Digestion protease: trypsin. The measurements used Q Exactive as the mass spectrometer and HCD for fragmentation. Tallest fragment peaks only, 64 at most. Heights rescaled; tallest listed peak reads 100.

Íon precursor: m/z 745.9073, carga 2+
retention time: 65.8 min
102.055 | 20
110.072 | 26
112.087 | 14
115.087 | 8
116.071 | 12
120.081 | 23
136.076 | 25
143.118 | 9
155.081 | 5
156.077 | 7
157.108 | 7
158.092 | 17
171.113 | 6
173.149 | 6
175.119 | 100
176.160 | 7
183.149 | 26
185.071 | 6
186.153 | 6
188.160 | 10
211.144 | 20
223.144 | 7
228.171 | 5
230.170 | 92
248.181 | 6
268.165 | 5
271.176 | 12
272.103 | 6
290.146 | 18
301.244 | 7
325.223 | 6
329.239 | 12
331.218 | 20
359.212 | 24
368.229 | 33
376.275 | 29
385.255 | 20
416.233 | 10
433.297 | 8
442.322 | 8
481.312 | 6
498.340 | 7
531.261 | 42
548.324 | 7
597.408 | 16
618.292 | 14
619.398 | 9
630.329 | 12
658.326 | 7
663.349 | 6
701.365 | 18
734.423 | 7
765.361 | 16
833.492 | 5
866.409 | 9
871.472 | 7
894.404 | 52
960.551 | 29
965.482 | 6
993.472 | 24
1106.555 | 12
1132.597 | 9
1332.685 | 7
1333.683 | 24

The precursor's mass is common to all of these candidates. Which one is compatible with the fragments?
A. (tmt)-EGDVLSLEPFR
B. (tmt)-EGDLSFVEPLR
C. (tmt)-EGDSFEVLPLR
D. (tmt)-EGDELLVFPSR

Pick C, (tmt)-EGDSFEVLPLR.

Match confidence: 0.99
Fragment assignments:
ion	m/z
imm E	102.06
imm R-NH3	112.09
imm F	120.08
y1-H2O	157.11
y1-NH3	158.09
y1	175.12
int(LP-CO)	183.15
int(LP)	211.14
cleaved tag	230.17
y2-NH3	271.18
a1	331.22
b1	359.21
y3-NH3	368.23
y3	385.26
b2	416.23
y4-NH3	481.31
y4	498.34
b3	531.26
y5	597.41
b4	618.29
b5	765.36
a6	866.41
b6	894.40
y8	960.55
a7	965.48
b7	993.47
b8	1106.56
y10	1132.60
Another precursor seems to contribute: (tmt)-GEVGEIGLDGLDGEDGDK(tmt) (3+), giving y1 376.28, y3 548.32, y4 663.35, b5 701.37, b7 871.47